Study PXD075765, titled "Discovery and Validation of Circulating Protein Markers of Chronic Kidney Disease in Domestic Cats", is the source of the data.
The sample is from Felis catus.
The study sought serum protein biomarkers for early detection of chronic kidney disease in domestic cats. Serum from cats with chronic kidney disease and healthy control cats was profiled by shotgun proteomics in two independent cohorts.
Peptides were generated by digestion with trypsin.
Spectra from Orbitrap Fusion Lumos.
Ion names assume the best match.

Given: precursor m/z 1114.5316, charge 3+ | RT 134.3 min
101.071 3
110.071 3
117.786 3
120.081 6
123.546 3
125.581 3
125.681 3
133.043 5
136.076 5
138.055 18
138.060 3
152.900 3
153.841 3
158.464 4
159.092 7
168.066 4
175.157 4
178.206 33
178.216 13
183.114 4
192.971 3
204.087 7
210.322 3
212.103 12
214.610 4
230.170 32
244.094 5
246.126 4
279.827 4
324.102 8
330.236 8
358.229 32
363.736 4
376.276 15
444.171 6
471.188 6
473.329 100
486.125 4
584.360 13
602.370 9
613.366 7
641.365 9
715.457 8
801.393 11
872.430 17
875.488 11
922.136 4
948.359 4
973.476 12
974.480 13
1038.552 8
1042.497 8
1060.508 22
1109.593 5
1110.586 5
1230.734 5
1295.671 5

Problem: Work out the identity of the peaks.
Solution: y1 376.276 | y2 473.329 | y3 602.370 | y4 715.457 | y5 875.488 | y6 1038.552 | y7 1109.593 | y8 1295.671 | b1 358.229 | b3 641.365 | b4 801.393 | b5 872.430 | b6 973.476 | b7 1060.508 | y3-18 584.360 | b7-18 1042.497 | a1 330.236 | a3 613.366 | int. PN 212.103 | int. QD 244.094 | int. YC[Carbamidomethyl] 324.102 | int. PWC[Carbamidomethyl] 444.171 | imm(Q) 101.071 | imm(F) 120.081 | imm(C(cam)) 133.043 | imm(Y) 136.076 | imm(W) 159.092 | whole tag 230.170 | b6 iso1 974.480 | y7 iso1 1110.586

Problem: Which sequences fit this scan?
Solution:
1) [TMT6plex]-QPWC[Carbamidomethyl]ATSPNFEQDQQWAYC[Carbamidomethyl]LEPK[TMT6plex]: 99%

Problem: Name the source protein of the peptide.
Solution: Coagulation factor XII (F12, A0ABI7YBM7), residues 70 to 92.

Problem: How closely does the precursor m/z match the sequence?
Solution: The mass error is +1.3 ppm, as the calculated m/z is 1114.5302.

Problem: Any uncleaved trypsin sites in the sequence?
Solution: No missed cleavages.

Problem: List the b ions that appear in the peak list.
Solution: b1, b3, b4, b5, b6 and b7.